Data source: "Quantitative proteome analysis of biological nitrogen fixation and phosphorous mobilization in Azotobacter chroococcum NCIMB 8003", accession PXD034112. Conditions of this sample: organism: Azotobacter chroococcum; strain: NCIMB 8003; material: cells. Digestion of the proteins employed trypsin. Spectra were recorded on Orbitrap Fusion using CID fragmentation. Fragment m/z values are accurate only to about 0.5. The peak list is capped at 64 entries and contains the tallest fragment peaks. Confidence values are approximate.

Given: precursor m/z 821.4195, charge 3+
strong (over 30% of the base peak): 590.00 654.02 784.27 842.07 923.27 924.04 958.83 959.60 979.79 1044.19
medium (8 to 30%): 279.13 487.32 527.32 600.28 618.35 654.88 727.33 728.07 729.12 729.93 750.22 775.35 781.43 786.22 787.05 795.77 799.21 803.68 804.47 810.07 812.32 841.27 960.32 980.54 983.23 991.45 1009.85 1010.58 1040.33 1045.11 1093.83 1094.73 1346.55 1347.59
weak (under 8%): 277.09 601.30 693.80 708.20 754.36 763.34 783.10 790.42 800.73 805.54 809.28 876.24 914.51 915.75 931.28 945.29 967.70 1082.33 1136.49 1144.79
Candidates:
1. EFVEIYDLFKPQQAQDQAHR, very high
Modified residues: none | Formula: C111H164N30O34 | Error: +13.8 ppm | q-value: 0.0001 | Neutral mass: 2461.237 Da | Order not fixed by the main ion series: E1-F2, P11-A14, Q15-Q17, A18-H19
Explained peaks: 277.09: b2, 487.32: b4-H2O, 590.00: y10 2+, 600.28: b5-H2O, 601.30: b5-H2O M+1, 618.35: b5, 654.02: y11 2+, 727.33: y12 2+, 754.36: y6, 763.34: b6-H2O, 781.43: b6, 784.27: y13 2+, 841.27: y14 2+, 923.27: y15 2+, 967.70: b16-H2O 2+, 979.79: y16 2+, 991.45: b8-H2O, 1040.33: b17 2+, 1044.19: y17 2+, 1093.83: y18 2+, 1144.79: b19 2+